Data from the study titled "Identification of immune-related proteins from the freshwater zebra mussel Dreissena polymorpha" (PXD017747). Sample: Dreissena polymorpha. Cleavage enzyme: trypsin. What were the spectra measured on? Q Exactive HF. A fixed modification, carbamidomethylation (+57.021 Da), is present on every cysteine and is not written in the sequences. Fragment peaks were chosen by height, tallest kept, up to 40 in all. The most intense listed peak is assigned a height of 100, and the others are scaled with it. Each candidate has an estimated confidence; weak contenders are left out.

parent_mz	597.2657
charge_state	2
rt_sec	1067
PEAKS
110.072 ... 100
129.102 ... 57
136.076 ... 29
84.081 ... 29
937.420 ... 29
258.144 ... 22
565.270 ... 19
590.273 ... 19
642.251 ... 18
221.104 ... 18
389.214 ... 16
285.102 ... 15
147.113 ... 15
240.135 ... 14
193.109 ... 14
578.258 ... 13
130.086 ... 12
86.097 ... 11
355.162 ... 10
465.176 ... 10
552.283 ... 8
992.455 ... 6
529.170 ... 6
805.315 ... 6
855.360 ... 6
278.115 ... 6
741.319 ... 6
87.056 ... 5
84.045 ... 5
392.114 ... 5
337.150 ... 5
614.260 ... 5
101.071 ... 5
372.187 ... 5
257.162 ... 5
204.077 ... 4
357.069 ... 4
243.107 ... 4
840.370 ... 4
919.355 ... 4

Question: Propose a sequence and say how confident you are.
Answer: HM(ox)EDIYNQK [very high, 99%]

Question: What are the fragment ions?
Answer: y1 147.113, y3 389.214, y4 552.283, b2 285.102, b4 529.170, b5 642.251, b6 805.315, b7 919.355, y1-H2O 129.102, y1-NH3 130.086, y2-H2O 257.162, y2-NH3 258.144, y3-NH3 372.187, b2-CH4SO 221.104, b4-CH4SO 465.176, b5-CH4SO 578.258, b6-CH4SO 741.319, b7-CH4SO 855.360, a5 614.260, precursor-CH4SO++ 565.270, internal NQ 243.107, internal YN 278.115, internal M(ox)ED 392.114, imm E-H2O 84.045, imm K-NH3 84.081, imm L/I 86.097, imm N 87.056, imm Q 101.071, imm H 110.072, imm Y 136.076

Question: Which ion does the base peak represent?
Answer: That peak, m/z 110.072, is imm H: the immonium ion of histidine.

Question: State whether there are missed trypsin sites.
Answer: It has none.